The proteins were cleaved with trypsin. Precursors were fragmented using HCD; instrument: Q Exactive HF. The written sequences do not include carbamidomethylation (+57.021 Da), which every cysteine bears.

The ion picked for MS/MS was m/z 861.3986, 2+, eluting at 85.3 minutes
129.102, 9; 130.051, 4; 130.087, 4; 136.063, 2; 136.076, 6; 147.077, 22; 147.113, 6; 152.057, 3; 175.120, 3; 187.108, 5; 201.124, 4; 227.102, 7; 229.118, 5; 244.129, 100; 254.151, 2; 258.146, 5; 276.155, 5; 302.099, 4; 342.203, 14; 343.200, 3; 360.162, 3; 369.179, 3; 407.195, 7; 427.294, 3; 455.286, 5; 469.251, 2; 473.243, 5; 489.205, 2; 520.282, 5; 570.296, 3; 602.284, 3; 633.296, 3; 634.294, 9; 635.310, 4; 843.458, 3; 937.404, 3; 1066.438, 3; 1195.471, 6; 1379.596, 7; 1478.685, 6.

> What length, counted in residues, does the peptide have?
Its length is 15 residues.

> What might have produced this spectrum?
KDETEGNYEELAVPQ
Posterior probability: 99%

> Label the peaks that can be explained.
130.05 (y1-NH3), 136.08 (imm Y), 147.08 (y1), 227.10 (b2-NH3), 244.13 (b2), 343.20 (y3), 937.40 (b8), 1066.44 (b9), 1195.47 (b10), 1379.60 (b12), 1478.69 (b13)

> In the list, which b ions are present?
b2, b8, b9, b10, b12 and b13.

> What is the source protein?
Uncharacterized protein (CELE_Y51H4A.935, C5VUK3, Caenorhabditis elegans), residues 46 to 60; number of other genes with the same peptide: 1.

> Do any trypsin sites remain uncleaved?
The peptide has 1, after K1.

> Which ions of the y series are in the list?
y1 and y3.